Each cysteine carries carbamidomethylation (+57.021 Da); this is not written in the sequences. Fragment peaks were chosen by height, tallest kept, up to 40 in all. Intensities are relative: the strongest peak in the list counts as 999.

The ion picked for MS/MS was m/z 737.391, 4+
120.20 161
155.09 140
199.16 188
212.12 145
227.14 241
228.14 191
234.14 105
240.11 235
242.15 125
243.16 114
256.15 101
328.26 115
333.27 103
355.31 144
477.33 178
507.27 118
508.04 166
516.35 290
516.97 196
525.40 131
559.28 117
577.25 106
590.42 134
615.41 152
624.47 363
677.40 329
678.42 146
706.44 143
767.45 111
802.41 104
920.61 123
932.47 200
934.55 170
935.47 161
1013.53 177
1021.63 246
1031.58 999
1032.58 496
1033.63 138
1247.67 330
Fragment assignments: 333.27: y3 +SVK; 477.33: y5 +SG; 590.42: y6 +I; 677.40: y7 +S; 934.55: y10 +GTV; 1031.58: y11 +P; 516.35: y11++; 615.41: y13++ +VV; 355.31: b4; 1013.53: y11-H2O; 240.11: b3-H2O; 120.20: F immonium; 678.42: y7 iso1; 1032.58: y11 iso1
Proposed peptide: GSIPNSLLNQVDTSFGSVVPGTVSISGSVK - 90%
Elemental formula: C128H212N34O45
Bonds covered: 8 of 29
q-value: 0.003

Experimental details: This one is from Flavobacterium sp. 316. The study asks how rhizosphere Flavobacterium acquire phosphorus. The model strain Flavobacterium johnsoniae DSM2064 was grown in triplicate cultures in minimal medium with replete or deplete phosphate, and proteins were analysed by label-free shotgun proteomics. Experimental condition: strain: DSM2064 (UW101); treatment: phosphate replete; dose: 1.4 mM KH2PO4; medium: Minimal A medium with glucose. The digestion used trypsin. The instrument in this experiment was Orbitrap Fusion ETD. Fragments were measured at unit resolution, so match them within 0.5 m/z.